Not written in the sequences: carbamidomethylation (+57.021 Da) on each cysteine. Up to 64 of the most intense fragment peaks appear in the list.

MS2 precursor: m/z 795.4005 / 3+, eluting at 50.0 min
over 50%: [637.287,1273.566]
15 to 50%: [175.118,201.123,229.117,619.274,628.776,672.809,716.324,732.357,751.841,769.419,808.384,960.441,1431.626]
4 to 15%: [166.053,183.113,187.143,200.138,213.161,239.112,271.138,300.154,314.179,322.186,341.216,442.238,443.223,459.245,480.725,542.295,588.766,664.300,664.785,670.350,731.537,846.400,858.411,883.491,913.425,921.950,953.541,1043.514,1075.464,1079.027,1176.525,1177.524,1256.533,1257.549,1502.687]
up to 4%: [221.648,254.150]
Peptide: VEAK[GG]QVLASAPTDNNLCHFR
Confidence: 99%
Runners-up: none
Molecular formula: C101H162N32O33S
Theoretical neutral mass: 2383.1703 Da
Intensity explained: 88%
Bonds covered: 18 of 19
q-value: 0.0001
Protein match: Pyrroline-5-carboxylate reductase 3 (Pycr3, Q9DCC4)
Protein's organism: Mus musculus
Neutral mass: 2383.180 Da
Residues the ladder does not order: V1-E2
Peak assignments:
175.118	y1+
322.186	y2+
459.245	y3+
619.274	y4+
732.357	y5+
846.400	y6+
960.441	y7+
480.725	y7++
1075.464	y8+
1176.525	y9+
588.766	y9++
1273.566	y10+
637.287	y10++
672.809	y11++
1431.626	y12+
716.324	y12++
1502.687	y13+
751.841	y13++
808.384	y14++
921.950	y16++
229.117	b2+
300.154	b3+
542.295	b4+
670.350	b5+
769.419	b6+
953.541	b8+
1256.533	y10-NH3+
628.776	y10-NH3++
664.300	y11-NH3++
913.425	y16-NH3++
201.123	a2+
213.161	internal-VL
314.179	internal-AK[GG]
341.216	internal-QVL
442.238	internal-AK[GG]Q
443.223	internal-EAK[GG]
1177.524	y9+ 13C

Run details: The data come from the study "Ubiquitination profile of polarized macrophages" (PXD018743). The sample originates from Mus musculus. Sample details: material: macrophages; treatment: interleukin-4; extract: K-ε-GG ubiquitin remnant peptide enrichment. Protease for the digest: trypsin. Measured on Q Exactive (HCD).